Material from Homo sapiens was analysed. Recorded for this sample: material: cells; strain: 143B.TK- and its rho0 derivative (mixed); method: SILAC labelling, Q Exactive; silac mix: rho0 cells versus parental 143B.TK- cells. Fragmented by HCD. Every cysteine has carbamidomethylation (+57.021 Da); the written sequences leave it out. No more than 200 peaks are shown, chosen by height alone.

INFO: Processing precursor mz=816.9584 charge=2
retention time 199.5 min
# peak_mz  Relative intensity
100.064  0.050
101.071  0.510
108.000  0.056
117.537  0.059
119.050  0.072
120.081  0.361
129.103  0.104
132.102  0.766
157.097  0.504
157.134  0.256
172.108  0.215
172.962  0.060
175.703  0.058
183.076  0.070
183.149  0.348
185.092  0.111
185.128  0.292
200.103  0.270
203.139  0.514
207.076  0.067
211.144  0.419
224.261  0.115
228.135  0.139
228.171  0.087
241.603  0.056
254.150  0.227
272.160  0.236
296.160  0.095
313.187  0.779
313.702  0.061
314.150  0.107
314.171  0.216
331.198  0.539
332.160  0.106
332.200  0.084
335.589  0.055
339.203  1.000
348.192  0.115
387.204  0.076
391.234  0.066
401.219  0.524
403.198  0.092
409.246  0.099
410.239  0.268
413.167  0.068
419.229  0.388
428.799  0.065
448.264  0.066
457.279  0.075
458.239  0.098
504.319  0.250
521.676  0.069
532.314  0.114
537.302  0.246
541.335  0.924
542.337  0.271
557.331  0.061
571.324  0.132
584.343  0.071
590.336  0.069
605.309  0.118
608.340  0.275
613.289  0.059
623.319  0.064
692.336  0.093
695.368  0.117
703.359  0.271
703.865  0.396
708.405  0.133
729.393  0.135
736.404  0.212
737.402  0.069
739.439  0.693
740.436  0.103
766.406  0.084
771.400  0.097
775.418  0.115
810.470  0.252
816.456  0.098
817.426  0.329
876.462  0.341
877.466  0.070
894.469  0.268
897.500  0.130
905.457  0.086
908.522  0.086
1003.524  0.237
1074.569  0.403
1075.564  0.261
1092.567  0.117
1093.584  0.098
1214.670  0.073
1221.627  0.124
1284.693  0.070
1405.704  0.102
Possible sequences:
- ALSFLGFSAPTPIQAL, probability 0.90
Bonds covered: 11 of 15
Protein match: ATP-dependent RNA helicase DDX24 (DDX24, Q9GZR7)
Precursor neutral mass: 1631.902 Da
Order not fixed by the main ion series: A1-L2, G6-F7, P10-T11, P12-I13
Annotation: 132.102 y1 +L, 203.139 y2 +A, 331.198 y3 +Q, 541.335 y5 +PI, 739.439 y7 +PT, 810.470 y8 +A, 897.500 y9 +S, 1214.670 y12 +LGF, 185.128 b2 +AL, 272.160 b3 +S, 419.229 b4 +F, 532.314 b5 +L, 736.404 b7 +GF, 894.469 b9 +SA, 1092.567 b11 +PT, 313.187 y3-H2O, 314.171 y3-NH3, 254.150 b3-H2O, 401.219 b4-H2O, 571.324 b6-H2O, 876.462 b9-H2O, 1074.569 b11-H2O, 1284.693 b13-H2O, 157.134 a2, 391.234 a4, 504.319 a5, 708.405 a7, 172.108 int. QA-CO, 183.149 int. PI-CO, 200.103 int. QA, 211.144 int. PI, 296.160 int. PTP, 339.203 int. PIQ, 348.192 int. LSF, 403.198 int. FSAP, 409.246 int. PTPI, 410.239 int. PIQA, 537.302 int. PTPIQ, 608.340 int. PTPIQA, 101.071 immonium Q, 120.081 immonium F, 332.200 y3+i, 542.337 y5+i, 737.402 b7+i, 740.436 y7+i, 877.466 b9-H2O+i, 1075.564 b11-H2O+i